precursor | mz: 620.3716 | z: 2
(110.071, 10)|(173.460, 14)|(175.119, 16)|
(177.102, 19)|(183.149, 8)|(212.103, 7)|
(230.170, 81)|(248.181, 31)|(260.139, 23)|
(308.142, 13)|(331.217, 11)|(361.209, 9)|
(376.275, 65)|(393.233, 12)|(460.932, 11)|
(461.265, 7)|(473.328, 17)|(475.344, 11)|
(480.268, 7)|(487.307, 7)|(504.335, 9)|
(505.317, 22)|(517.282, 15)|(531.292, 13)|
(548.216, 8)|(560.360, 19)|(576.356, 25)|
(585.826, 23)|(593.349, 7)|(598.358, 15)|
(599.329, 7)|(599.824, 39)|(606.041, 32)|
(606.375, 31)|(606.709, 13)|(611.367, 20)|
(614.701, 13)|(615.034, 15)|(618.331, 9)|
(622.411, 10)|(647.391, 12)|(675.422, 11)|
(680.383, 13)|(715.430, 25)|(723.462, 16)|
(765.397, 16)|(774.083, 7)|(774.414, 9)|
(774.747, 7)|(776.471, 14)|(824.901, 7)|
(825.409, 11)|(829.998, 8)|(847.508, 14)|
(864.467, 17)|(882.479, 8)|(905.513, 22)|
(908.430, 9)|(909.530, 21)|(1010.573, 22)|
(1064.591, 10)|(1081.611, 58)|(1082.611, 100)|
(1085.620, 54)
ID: [TMT6plex]-TGETFVK[TMT6plex] (prob. 0.99)
Chemical formula: C51[13C]8H96N10[15N]2O16 | Theoretical neutral mass: 1238.7276 Da | Share of listed intensity explained: 24% | Bonds covered: 5 of 6 | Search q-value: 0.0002 | Protein match: Dedicator of cytokinesis protein 1 (DOCK1, Q14185) | Residues: 1166-1172
Ions assigned: 230.170 is cleaved tag, 376.275 is y(1)+, 909.530 is y(6)+, 611.367 is p-H2O++, 864.467 is b(6)+, 765.397 is b(5)+, 723.462 is y(4)+, 517.282 is b(3)+, 331.217 is b(1)+, 475.344 is y(2)+, 622.411 is y(3)+, 618.331 is b(4)+

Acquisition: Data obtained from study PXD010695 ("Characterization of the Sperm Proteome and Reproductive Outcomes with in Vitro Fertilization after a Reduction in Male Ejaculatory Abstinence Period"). The sample derives from Homo sapiens. Recorded for this sample: material: sperm from semen; clinical group: normal. Digestion was done with trypsin. Peptides were fragmented with HCD and the spectra were recorded on Orbitrap Fusion.